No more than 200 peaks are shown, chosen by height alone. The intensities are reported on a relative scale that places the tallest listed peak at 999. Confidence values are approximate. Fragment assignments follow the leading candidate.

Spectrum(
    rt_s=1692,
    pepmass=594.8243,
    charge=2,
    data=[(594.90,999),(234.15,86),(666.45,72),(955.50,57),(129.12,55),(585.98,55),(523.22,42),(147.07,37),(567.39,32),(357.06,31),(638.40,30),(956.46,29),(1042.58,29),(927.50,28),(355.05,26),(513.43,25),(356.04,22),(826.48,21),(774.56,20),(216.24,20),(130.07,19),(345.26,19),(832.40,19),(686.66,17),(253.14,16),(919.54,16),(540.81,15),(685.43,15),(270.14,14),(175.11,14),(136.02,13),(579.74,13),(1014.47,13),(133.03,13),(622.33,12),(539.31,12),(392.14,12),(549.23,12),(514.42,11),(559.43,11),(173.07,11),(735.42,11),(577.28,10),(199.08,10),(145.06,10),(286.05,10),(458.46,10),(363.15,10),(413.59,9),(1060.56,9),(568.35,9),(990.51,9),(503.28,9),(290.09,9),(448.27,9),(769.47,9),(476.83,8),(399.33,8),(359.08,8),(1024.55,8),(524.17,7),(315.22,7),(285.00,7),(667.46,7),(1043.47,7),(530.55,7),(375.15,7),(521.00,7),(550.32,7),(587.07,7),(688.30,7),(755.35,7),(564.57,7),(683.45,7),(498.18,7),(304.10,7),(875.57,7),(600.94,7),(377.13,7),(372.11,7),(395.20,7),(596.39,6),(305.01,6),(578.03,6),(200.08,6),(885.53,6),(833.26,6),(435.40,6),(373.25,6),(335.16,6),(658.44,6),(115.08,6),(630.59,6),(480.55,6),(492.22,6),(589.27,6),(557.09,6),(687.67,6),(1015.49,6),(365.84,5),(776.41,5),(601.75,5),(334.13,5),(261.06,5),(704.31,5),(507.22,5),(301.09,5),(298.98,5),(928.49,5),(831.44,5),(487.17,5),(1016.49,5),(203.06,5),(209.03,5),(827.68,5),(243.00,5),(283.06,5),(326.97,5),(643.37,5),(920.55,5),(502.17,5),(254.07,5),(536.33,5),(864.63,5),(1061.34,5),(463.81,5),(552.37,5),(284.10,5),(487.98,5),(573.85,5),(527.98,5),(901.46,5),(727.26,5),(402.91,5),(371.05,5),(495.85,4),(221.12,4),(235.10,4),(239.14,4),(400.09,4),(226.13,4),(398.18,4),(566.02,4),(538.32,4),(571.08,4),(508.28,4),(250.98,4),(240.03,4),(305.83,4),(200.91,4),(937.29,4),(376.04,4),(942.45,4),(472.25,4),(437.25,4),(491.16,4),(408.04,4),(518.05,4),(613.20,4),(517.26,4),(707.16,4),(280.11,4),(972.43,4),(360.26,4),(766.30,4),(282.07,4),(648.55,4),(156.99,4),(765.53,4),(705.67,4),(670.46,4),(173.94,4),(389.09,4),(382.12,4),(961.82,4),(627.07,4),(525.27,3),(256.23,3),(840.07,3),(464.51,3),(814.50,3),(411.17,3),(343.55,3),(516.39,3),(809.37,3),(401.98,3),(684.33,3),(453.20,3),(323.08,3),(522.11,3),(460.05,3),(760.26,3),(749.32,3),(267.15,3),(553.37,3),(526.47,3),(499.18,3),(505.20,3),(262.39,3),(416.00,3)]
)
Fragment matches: [(147.07, "y1"), (234.15, "y2"), (363.15, "y3"), (523.22, "y4"), (622.33, "y5"), (735.42, "y6"), (832.40, "y7"), (919.54, "y8"), (270.14, "b2"), (567.39, "b5"), (666.45, "b6"), (826.48, "b7"), (955.50, "b8"), (1042.58, "b9"), (129.12, "y1-H2O"), (901.46, "y8-H2O"), (253.14, "b2-NH3"), (437.25, "b4-NH3"), (1024.55, "b9-H2O"), (585.98, "precursor-H2O 2+"), (524.17, "y4 M+1"), (568.35, "b5 M+1"), (667.46, "b6 M+1"), (833.26, "y7 M+1"), (920.55, "y8 M+1"), (956.46, "b8 M+1"), (1043.47, "b9 M+1")]
Candidates, best first: {"IRSPLVC(+57.02)ESK": "99%"}
Modified residues: carbamidomethylation on C7; Monoisotopic mass: 1187.6332 Da; Mass error: +0.7 ppm; Explained intensity: 23%; Bond coverage: 8 of 9; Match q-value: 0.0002; Residues the ladder does not order: I1-R2

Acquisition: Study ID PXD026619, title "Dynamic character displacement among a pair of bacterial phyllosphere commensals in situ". Organisms in this study: Rhizobium sp. Leaf68 and Sphingomonas sp. Leaf257. The protease used was trypsin. Spectra were recorded on Orbitrap Fusion using HCD fragmentation. Fragment m/z values are accurate only to about 0.5.